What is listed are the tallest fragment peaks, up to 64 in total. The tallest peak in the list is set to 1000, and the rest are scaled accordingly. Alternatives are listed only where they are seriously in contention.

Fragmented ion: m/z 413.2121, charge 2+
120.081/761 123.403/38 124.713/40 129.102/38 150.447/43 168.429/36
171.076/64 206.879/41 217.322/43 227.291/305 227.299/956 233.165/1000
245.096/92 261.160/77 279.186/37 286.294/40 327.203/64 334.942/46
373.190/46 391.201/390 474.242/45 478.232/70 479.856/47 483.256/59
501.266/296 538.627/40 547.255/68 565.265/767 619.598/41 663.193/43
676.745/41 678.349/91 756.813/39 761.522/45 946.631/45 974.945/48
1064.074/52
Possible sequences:
* FISSPM[Oxidation]K	fair, 65%
* FISSP[Oxidation]MK	speculative, 10%
The site of the modification is ambiguous.
Precursor neutral mass: 824.410 Da
Matched peaks, taking the likeliest candidate: 391.20 = y3 +PM[Oxidation]K, 478.23 = y4 +S, 565.27 = y5 +S, 678.35 = y6 +I, 261.16 = b2 +FI, 129.10 = y1-H2O, 327.20 = y3-CH4SO, 373.19 = y3-H2O, 501.27 = y5-CH4SO, 547.26 = y5-H2O, 233.17 = a2, 245.10 = PM[Oxidation] internal, 120.08 = Imm-F

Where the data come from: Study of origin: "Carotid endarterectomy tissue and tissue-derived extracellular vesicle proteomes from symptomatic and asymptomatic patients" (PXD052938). The sample under study is from Homo sapiens. The sample was digested using trypsin. The measurements used Orbitrap Exploris 480 as the mass spectrometer and HCD for fragmentation.